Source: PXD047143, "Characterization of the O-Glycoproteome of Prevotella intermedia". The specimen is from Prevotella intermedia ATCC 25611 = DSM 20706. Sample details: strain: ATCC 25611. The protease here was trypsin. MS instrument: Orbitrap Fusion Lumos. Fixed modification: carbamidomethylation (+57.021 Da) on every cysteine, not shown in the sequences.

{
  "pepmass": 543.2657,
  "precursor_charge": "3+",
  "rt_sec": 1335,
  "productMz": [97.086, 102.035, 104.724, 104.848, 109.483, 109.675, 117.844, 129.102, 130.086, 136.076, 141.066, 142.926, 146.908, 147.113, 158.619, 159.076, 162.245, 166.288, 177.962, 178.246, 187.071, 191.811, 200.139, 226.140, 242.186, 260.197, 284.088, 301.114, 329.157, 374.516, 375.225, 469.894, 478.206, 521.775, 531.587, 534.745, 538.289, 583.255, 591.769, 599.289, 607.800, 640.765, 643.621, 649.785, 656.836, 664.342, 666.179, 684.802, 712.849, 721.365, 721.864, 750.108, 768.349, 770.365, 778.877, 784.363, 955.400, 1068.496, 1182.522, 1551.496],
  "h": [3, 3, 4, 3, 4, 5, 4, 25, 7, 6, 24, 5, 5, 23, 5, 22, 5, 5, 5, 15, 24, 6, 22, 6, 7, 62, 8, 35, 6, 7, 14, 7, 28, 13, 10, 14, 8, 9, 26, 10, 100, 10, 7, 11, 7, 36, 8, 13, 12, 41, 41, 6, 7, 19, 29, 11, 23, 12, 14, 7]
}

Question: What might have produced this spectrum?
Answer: ADNLGDRPNHYDLK
Confidence: 99%
Other possibilities: none

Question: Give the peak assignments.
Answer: 129.102 y1-18 | 130.086 y1-17 | 136.076 imm Y | 147.113 y1 | 159.076 a2 | 187.071 b2 | 242.186 y2-18 | 260.197 y2 | 284.088 b3-17 | 301.114 b3 | 329.157 internal GDR | 375.225 y3 | 521.775 y8(2+) | 538.289 y4 | 599.289 y10-17(2+) | 607.800 y10(2+) | 664.342 y11(2+) | 684.802 b12(2+) | 712.849 y12-17(2+) | 721.365 y12(2+) | 721.864 y12(2+) isotope | 770.365 y13-17(2+) | 778.877 y13(2+)